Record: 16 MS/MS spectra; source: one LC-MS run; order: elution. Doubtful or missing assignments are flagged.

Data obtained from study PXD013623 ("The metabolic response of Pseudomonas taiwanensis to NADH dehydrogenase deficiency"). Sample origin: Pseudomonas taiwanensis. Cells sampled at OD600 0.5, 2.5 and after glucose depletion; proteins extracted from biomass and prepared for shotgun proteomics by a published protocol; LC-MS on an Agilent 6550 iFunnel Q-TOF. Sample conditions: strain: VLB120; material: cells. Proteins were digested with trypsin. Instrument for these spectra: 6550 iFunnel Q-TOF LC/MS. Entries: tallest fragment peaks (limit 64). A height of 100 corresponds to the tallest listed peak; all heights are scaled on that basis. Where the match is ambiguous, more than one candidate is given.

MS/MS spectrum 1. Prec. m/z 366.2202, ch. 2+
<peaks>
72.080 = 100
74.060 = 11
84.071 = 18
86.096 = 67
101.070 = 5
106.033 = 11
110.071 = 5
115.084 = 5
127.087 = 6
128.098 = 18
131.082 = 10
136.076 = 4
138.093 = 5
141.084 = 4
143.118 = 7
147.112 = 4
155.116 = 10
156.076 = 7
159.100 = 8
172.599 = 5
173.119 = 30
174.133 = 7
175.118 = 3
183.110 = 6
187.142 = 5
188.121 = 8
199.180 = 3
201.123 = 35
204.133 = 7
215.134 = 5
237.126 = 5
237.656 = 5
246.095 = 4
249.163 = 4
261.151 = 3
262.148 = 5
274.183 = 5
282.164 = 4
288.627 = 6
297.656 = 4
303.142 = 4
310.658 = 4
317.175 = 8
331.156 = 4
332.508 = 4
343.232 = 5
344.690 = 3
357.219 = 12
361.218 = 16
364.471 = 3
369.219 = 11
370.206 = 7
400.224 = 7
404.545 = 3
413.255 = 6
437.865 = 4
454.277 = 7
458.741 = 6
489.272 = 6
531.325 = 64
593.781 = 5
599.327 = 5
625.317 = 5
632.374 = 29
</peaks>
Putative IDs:
  VTGIVSR, highly likely
Intensity explained: 51%
Residues whose order the peaks leave open: none
What each peak is:
  72.08 imm V
  86.10 imm L/I
  531.33 y(5)
  201.12 b(2)
  632.37 y(6)
  361.22 y(3)
  357.22 precursor-18^2+
  74.06 imm T
  183.11 b(2)-18
  262.15 y(2)
  237.66 y(4)^2+
  175.12 y(1)

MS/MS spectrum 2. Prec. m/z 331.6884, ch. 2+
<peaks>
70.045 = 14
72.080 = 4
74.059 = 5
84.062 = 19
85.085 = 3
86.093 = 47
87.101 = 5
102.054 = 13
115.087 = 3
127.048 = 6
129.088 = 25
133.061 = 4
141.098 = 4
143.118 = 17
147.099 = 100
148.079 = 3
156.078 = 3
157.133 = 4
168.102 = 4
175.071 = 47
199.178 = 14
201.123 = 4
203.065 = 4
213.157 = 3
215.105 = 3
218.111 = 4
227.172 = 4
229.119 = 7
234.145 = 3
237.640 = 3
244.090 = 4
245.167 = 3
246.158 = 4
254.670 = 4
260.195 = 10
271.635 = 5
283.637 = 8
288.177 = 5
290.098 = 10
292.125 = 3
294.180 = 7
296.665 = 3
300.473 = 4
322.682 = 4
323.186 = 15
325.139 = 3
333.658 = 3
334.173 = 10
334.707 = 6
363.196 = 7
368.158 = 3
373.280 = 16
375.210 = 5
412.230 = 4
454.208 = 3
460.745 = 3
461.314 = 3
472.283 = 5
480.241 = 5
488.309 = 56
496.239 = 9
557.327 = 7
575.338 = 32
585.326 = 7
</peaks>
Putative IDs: no confident match

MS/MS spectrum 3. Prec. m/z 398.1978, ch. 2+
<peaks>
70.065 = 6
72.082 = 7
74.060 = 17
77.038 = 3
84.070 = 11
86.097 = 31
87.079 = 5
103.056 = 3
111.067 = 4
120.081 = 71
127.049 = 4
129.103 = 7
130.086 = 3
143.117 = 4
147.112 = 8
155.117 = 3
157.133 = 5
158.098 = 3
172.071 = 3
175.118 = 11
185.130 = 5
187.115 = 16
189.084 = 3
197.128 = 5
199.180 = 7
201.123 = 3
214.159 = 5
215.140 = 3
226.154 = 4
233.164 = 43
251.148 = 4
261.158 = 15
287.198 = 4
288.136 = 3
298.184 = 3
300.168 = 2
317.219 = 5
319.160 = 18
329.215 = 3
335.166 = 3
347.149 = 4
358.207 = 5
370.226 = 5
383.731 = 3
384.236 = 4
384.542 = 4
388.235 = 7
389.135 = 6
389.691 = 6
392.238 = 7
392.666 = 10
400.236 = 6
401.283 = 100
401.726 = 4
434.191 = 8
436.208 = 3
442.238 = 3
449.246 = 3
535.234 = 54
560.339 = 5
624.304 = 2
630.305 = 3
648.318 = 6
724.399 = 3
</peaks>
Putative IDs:
  FLTDGDK, highly likely
Intensity explained: 47%
Residues whose order the peaks leave open: G5-D6
What each peak is:
  120.08 imm F
  535.23 y(5)
  233.16 a(2)
  86.10 imm L/I
  319.16 y(3)
  74.06 imm T
  261.16 b(2)
  147.11 y(1)
  434.19 y(4)
  129.10 y(1)-18
  648.32 y(6)
  197.13 int(LT-18)
  630.31 y(6)-18
  215.14 int(LT)
  130.09 y(1)-17

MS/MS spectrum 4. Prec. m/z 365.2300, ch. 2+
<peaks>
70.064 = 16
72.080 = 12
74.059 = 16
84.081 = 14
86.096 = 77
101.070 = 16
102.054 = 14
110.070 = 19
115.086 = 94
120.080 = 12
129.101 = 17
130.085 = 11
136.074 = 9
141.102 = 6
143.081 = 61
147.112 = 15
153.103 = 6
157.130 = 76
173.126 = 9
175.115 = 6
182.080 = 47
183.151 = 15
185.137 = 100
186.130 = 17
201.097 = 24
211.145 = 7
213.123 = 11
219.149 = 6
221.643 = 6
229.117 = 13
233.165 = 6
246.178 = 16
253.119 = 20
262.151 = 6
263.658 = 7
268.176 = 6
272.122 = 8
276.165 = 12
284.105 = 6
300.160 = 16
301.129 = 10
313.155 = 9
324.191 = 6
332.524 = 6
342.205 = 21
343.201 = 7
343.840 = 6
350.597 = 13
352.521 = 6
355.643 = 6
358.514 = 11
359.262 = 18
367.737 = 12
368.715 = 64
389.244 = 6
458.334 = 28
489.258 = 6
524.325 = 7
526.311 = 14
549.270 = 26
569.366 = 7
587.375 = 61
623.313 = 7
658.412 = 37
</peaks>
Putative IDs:
  AAEVLVK, highly likely
Intensity explained: 39%
Residues whose order the peaks leave open: none
What each peak is:
  115.09 a(2)
  86.10 imm L/I
  143.08 b(2)
  587.38 y(5)
  658.41 y(6)
  458.33 y(4)
  359.26 y(3)
  129.10 y(1)-18
  246.18 y(2)
  147.11 y(1)
  84.08 imm K-17
  102.05 imm E
  72.08 imm V
  130.09 y(1)-17
  272.12 b(3)
  569.37 y(5)-18

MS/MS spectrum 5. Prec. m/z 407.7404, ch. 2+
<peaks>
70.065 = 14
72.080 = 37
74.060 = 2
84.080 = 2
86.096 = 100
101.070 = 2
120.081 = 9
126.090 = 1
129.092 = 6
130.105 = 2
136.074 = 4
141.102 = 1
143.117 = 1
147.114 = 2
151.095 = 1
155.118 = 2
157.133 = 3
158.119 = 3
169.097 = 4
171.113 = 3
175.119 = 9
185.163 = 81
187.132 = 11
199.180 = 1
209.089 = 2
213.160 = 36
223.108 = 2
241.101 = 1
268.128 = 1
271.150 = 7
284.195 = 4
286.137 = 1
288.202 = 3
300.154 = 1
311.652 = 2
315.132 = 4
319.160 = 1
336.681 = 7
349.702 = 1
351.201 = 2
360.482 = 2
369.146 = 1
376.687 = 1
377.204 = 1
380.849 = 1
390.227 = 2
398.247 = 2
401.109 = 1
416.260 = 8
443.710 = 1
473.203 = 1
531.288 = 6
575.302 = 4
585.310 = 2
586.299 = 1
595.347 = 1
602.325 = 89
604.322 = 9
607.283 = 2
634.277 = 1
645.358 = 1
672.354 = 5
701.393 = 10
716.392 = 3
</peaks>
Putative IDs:
  LVADQIR, highly likely
Intensity explained: 74%
Residues whose order the peaks leave open: none
What each peak is:
  86.10 imm L/I
  602.33 y(5)
  185.16 a(2)
  72.08 imm V
  213.16 b(2)
  701.39 y(6)
  175.12 y(1)
  416.26 y(3)
  531.29 y(4)
  284.20 b(3)
  315.13 int(ADQ)
  171.11 int(VA)
  288.20 y(2)
  101.07 imm Q
  351.20 y(6)^2+
  143.12 int(VA-28)
  286.14 int(VAD)

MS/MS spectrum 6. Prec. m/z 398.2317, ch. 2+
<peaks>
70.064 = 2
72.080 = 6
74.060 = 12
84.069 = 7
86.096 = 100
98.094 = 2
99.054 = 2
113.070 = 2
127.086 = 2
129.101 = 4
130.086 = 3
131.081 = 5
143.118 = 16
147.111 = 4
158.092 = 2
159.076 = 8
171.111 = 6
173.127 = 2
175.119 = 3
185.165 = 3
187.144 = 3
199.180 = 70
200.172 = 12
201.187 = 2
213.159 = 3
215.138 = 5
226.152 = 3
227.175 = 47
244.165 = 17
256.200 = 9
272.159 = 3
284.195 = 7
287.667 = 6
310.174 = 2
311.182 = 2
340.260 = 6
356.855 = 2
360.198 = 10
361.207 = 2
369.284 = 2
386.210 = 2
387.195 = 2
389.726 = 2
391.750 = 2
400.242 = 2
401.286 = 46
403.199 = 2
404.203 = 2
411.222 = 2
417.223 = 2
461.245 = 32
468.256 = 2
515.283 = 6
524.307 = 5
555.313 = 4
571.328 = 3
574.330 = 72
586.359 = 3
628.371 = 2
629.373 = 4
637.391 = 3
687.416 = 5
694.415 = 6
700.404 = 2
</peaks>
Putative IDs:
  TGIITYK, almost certain
Intensity explained: 30%
Residues whose order the peaks leave open: none
What each peak is:
  86.10 imm L/I
  244.17 a(3)
  74.06 a(1)
  159.08 b(2)
  284.20 int(GII)
  694.42 y(6)
  524.31 y(4)
  131.08 a(2)
  147.11 y(1)
  129.10 y(1)-18
  130.09 y(1)-17
  637.39 y(5)
  272.16 b(3)
  310.17 y(2)
  411.22 y(3)
  389.73 precursor-17^2+

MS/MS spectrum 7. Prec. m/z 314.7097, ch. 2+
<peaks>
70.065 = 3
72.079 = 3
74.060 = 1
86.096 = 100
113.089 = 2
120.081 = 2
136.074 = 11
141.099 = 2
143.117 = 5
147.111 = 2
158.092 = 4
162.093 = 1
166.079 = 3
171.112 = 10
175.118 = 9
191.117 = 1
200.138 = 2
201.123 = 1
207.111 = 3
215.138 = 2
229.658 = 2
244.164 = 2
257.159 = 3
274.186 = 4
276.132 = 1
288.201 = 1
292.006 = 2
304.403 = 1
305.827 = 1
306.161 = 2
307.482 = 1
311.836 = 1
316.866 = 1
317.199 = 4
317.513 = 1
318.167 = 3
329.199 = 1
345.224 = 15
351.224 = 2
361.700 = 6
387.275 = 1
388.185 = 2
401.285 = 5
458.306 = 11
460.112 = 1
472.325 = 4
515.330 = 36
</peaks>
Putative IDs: no reliable match

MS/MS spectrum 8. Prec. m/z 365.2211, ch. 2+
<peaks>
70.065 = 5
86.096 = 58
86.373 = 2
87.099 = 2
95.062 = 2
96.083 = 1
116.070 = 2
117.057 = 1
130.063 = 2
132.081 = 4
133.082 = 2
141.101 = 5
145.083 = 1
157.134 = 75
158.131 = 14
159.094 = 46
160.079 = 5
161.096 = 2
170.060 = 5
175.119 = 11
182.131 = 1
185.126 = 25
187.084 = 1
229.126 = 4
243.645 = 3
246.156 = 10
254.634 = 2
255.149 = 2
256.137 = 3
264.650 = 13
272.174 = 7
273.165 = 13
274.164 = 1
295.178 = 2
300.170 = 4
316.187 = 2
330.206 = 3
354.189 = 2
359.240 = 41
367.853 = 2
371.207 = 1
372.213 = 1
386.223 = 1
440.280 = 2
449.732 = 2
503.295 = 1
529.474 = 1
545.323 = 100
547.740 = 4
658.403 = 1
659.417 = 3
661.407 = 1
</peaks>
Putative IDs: unassigned

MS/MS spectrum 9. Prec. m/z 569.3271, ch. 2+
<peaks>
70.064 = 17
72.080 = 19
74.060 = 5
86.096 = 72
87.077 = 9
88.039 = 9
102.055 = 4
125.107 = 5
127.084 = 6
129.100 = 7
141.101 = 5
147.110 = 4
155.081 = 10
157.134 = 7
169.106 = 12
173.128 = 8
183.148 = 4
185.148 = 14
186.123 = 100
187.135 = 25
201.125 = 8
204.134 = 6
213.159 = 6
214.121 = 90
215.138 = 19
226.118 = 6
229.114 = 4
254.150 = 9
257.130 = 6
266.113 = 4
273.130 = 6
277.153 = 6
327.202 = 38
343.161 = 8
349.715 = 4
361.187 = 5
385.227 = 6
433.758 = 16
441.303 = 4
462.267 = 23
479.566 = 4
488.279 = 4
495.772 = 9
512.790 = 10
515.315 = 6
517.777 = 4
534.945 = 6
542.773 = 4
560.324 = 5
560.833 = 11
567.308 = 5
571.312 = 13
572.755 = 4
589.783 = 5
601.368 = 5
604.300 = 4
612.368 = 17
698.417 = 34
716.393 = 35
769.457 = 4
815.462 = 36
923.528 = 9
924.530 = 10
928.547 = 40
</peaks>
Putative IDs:
  LTGPAPLALER, highly likely
Intensity explained: 29%
Residues whose order the peaks leave open: A8-R11
What each peak is:
  86.10 imm L/I
  698.42 y(6)
  462.27 y(9)^2+
  215.14 b(2)
  70.06 imm P
  433.76 y(8)^2+
  924.53 y(9) M+1
  512.79 y(10)^2+
  923.53 y(9)
  254.15 b(3)-18
  226.12 int(GPA)
  385.23 y(7)^2+
  74.06 imm T
  560.32 precursor-18^2+
  601.37 y(5)
  488.28 y(4)
  349.72 y(6)^2+
  102.06 imm E
  769.46 y(7)

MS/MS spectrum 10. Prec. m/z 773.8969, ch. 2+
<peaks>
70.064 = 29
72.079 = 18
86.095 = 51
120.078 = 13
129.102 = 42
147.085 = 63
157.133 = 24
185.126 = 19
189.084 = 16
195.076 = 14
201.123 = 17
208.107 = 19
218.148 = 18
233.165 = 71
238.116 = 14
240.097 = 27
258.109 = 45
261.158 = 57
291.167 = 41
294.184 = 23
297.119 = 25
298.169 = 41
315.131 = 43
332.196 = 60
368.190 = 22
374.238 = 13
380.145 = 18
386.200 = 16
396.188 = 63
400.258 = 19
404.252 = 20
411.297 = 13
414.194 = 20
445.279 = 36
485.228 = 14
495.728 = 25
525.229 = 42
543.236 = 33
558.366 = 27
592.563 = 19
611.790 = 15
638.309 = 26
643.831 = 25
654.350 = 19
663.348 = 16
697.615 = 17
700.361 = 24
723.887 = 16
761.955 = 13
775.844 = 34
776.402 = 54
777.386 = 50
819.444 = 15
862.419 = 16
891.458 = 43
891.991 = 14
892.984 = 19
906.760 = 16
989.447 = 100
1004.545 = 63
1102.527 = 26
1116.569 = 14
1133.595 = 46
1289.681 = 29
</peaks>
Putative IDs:
  EQGVEIDLC(cam)VIGSK, highly likely
Intensity explained: 38%
Residues whose order the peaks leave open: E1-Q2, D7-L8, C9-V10, G12-K14
What each peak is:
  396.19 b(4)-18
  1004.55 y(9)
  86.10 imm L/I
  1133.60 y(10)
  258.11 b(2)
  315.13 b(3)
  891.46 y(8)
  525.23 b(5)-18
  129.10 y(1)-18
  291.17 y(3)
  543.24 b(5)
  1289.68 y(12)
  240.10 b(2)-18
  638.31 b(6)-18
  297.12 b(3)-18
  700.36 y(13)-18^2+
  404.25 y(4)
  414.19 b(4)
  72.08 imm V
  663.35 y(6)
  1116.57 y(10)-17

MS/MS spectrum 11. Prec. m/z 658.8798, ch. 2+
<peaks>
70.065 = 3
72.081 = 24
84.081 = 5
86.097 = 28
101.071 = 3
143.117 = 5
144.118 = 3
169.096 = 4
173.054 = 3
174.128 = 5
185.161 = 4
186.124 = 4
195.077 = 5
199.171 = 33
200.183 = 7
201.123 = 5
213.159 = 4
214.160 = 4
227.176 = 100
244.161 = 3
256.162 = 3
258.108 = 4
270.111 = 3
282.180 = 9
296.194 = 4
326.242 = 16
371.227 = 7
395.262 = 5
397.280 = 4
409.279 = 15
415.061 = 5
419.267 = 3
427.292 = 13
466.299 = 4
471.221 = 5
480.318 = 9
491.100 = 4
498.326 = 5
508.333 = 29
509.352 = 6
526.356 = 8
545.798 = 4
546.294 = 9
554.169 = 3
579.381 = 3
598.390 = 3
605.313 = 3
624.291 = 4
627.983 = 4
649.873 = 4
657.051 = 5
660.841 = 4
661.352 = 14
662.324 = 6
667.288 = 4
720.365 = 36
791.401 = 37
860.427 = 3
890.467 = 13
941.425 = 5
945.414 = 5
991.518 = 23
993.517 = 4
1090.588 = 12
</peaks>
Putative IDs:
  LLVTVAPDGYLR, highly likely
Intensity explained: 59%
Residues whose order the peaks leave open: P7-R12
What each peak is:
  227.18 b(2)
  791.40 y(7)
  720.37 y(6)
  86.10 imm L/I
  72.08 imm V
  991.52 y(9)
  326.24 b(3)
  409.28 b(4)-18
  427.29 b(4)
  890.47 y(8)
  1090.59 y(10)
  526.36 b(5)
  371.23 int(VTVA)
  201.12 int(VT)
  649.87 precursor-18^2+
  213.16 int(LV)
  545.80 y(10)^2+
  169.10 int(AP)
  70.07 imm P
  605.31 y(5)-18
  173.05 int(DG)
  579.38 b(6)-18

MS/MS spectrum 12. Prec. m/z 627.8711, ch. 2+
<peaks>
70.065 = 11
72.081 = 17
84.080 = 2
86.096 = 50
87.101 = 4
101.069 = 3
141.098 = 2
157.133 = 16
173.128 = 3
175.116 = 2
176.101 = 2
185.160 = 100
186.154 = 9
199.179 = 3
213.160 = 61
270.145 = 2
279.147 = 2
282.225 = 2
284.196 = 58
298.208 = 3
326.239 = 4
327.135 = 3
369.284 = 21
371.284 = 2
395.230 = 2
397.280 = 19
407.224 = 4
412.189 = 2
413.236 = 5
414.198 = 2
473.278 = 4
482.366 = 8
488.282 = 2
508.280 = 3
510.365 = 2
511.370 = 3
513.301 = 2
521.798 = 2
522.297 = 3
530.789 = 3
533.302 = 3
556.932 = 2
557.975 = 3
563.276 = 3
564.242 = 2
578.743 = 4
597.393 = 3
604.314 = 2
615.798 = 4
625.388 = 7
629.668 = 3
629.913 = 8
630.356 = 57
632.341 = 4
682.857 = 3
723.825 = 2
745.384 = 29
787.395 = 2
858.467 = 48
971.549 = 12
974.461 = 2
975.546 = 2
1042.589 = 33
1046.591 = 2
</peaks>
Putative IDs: unassigned

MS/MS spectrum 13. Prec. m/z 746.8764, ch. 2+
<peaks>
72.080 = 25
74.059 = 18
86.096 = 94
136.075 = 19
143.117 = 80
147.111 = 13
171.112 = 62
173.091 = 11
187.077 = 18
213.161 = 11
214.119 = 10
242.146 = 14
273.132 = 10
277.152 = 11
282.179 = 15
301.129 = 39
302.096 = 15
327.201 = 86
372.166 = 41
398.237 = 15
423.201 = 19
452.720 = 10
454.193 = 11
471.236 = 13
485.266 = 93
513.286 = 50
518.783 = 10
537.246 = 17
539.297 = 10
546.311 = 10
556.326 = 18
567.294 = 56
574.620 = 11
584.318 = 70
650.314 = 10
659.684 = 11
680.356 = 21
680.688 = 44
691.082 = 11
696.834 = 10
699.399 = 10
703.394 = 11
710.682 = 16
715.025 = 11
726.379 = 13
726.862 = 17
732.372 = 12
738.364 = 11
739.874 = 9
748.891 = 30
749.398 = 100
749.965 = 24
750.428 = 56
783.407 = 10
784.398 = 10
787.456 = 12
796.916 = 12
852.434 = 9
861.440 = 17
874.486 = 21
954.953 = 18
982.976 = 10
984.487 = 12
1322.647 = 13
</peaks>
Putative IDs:
  AVADDFSAVDEIIK, highly likely
Intensity explained: 24%
Residues whose order the peaks leave open: A1-V2, D4-F6, A8-I13
What each peak is:
  86.10 imm L/I
  143.12 a(2)
  171.11 b(2)
  72.08 imm V
  874.49 y(8)
  302.10 int(ADD)
  242.15 b(3)
  1322.65 y(12)
  147.11 y(1)
  787.46 y(7)
  738.36 precursor-17^2+
  454.19 b(5)-18
  699.40 y(6)-17

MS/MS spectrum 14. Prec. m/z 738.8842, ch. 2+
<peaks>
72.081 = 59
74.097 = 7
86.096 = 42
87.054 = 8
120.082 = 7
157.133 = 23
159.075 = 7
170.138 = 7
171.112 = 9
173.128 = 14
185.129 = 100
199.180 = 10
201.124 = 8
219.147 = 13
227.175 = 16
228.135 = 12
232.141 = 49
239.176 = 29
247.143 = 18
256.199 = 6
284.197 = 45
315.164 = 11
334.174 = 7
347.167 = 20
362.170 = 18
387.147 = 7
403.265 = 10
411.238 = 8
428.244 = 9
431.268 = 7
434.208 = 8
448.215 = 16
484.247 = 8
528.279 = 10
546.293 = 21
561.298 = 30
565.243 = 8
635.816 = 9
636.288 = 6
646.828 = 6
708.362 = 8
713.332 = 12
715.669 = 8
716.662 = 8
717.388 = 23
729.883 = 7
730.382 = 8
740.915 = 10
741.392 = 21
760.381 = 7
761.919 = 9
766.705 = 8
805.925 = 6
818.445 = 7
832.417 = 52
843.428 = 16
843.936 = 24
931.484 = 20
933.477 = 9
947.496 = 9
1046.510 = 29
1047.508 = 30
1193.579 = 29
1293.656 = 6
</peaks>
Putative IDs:
  LAVFDVDGVLTDGR, almost certain
Intensity explained: 66%
Residues whose order the peaks leave open: L1-A2, G8-V9, G13-R14
What each peak is:
  185.13 b(2)
  72.08 imm V
  832.42 y(8)
  232.14 y(2)
  284.20 b(3)
  86.10 imm L/I
  1047.51 y(10) M+1
  561.30 y(5)
  1046.51 y(10)
  1193.58 y(11)
  717.39 y(7)
  157.13 a(2)
  546.29 b(5)
  931.48 y(9)
  347.17 y(3)
  362.17 int(VFD)
  247.14 int(VF)
  448.22 y(4)
  219.15 int(VF-28)
  528.28 b(5)-18
  171.11 int(AV)
  730.38 precursor-17^2+
  760.38 b(7)
  120.08 imm F
  431.27 b(4)
  729.88 precursor-18^2+
  256.20 a(3)
  646.83 y(12)^2+

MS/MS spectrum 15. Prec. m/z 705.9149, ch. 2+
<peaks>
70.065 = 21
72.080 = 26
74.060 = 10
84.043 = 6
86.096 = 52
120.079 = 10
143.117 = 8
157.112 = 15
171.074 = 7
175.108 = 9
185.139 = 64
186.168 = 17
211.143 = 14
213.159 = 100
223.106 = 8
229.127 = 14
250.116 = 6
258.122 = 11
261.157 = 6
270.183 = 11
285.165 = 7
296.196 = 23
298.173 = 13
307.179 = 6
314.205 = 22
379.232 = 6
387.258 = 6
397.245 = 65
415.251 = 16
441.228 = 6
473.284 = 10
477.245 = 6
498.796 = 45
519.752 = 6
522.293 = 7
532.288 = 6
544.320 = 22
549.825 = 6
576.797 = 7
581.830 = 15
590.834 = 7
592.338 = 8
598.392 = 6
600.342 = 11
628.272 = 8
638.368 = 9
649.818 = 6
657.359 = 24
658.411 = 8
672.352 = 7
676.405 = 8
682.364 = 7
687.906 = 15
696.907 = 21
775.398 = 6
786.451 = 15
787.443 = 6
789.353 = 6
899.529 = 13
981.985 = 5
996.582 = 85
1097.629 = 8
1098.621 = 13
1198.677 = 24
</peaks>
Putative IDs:
  VLTTPLEIAANLR, almost certain
Intensity explained: 59%
Residues whose order the peaks leave open: V1-L2, E7-I8, A10-R13
What each peak is:
  213.16 b(2)
  996.58 y(9)
  397.25 b(4)-18
  86.10 imm L/I
  498.80 y(9)^2+
  72.08 imm V
  1198.68 y(11)
  296.20 b(3)-18
  314.21 b(3)
  544.32 y(5)
  70.07 imm P
  696.91 precursor-18^2+
  415.25 b(4)
  786.45 y(7)
  211.14 int(PL)
  899.53 y(8)
  74.06 imm T
  473.28 y(4)
  1097.63 y(10)
  590.83 y(11)-18^2+
  387.26 a(4)
  84.04 imm E-18

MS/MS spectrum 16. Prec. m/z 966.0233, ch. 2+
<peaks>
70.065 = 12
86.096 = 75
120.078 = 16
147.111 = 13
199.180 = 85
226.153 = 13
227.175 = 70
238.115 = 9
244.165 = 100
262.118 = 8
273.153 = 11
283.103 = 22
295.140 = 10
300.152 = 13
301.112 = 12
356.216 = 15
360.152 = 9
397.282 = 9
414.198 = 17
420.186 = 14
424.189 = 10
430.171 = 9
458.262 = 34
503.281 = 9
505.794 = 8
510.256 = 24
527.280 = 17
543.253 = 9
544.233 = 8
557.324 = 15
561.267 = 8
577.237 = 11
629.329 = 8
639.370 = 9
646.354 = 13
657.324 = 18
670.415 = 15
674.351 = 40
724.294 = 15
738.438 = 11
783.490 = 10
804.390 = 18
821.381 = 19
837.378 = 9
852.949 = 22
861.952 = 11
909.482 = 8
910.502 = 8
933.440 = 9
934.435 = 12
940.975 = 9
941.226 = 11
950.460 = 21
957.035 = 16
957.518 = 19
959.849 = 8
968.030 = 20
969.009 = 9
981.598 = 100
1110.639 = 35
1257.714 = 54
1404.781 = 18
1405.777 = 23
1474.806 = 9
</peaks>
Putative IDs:
  LIEGNFFEPTILVDVPK, about even
  IIEGNFFEPTILVDVPK, less likely
What each peak is for the leading candidate:
  244.17 y(2)
  981.60 y(9)
  199.18 a(2)
  86.10 imm L/I
  227.18 b(2)
  1257.71 y(11)
  674.35 b(6)
  1110.64 y(10)
  458.26 y(4)
  510.26 b(5)-17
  1405.78 y(12) M+1
  283.10 int(EGN-18)
  852.95 y(15)^2+
  950.46 b(8)
  957.52 precursor-17^2+
  804.39 b(7)-17
  657.32 b(6)-17
  1404.78 y(12)
  527.28 b(5)
  414.20 int(IEGN)
  957.04 precursor-18^2+
  120.08 imm F
  557.32 y(5)
  356.22 b(3)
  670.42 y(6)
  226.15 y(2)-18
  646.35 a(6)
  147.11 y(1)
  301.11 int(EGN)
  70.07 imm P
  424.19 int(FFE)
  783.49 y(7)
  639.37 int(PTILVD)
  933.44 b(8)-17
  909.48 y(16)^2+
  262.12 int(NF)